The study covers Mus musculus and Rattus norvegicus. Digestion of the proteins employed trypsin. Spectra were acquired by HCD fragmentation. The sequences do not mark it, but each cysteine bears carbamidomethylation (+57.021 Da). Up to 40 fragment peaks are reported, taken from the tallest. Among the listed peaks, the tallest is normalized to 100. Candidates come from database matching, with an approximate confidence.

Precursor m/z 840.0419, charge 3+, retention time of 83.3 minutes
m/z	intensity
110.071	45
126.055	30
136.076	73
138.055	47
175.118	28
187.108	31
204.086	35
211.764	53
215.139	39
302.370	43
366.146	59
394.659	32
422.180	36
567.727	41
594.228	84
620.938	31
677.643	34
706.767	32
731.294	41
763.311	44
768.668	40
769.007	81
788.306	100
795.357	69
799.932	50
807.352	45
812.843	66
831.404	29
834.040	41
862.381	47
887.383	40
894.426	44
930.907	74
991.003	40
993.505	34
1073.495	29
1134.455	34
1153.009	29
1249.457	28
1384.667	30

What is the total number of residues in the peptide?
Residue count: 23.

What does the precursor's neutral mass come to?
2517.104 Da, which is the difference m/z − 1.00728 multiplied by 3.

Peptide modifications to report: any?
No, none.

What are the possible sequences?
VDSADGLHVVLYDCSVGHGDCSR
Estimated probability: 99%

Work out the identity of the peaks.
110.071 = imm(H); 136.076 = imm(Y); 175.118 = y(1)+; 187.108 = a(2)+; 366.146 = y(6)++; 394.659 = y(7)++; 422.180 = y(3)+; 567.727 = y(10)++; 594.228 = y(5)+; 706.767 = y(12)++; 731.294 = y(6)+; 763.311 = y(13)++; 768.668 = y(21)+++; 769.007 = y(21)+++ iso1; 788.306 = y(7)+; 795.357 = b(8)+; 807.352 = b(15)-H2O++; 812.843 = y(14)++; 834.040 = p-H2O+++; 862.381 = y(15)++; 887.383 = y(8)+; 894.426 = b(9)+; 930.907 = y(16)++; 993.505 = b(10)+; 1073.495 = y(19)++; 1134.455 = y(10)+; 1249.457 = y(11)+; 1384.667 = b(13)+